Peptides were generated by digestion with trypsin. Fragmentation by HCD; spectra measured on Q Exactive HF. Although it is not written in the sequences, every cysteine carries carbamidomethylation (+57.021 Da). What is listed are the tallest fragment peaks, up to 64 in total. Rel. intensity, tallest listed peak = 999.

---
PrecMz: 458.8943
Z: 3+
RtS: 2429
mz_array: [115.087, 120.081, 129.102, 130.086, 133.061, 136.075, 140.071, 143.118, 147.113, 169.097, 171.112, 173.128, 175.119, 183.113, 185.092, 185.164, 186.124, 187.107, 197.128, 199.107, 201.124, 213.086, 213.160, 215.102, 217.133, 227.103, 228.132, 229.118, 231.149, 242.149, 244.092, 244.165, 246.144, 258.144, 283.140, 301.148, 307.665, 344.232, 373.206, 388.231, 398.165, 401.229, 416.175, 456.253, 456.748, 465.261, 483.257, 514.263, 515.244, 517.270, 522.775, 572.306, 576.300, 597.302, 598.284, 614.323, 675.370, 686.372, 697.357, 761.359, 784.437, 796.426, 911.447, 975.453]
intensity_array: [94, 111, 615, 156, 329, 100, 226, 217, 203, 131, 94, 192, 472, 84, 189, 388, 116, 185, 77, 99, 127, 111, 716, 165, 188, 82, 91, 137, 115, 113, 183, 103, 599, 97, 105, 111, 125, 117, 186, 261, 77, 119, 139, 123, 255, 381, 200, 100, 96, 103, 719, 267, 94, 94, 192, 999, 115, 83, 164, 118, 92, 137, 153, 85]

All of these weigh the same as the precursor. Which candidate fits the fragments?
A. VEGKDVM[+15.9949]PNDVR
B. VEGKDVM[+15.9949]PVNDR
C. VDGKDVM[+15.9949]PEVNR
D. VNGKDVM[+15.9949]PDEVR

Which one? C, VDGKDVM[+15.9949]PEVNR.

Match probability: 99%
Assignments:
- 175.119: y1
- 187.107: a2
- 215.102: b2
- 301.148: int DGK
- 307.665: b6(2+)
- 388.231: y3
- 416.175: int DGKD
- 515.244: b5
- 517.270: y4
- 597.302: y5-17
- 614.323: b6
- 697.357: y6-64
- 761.359: b7
- 796.426: y7-64
- 975.453: y8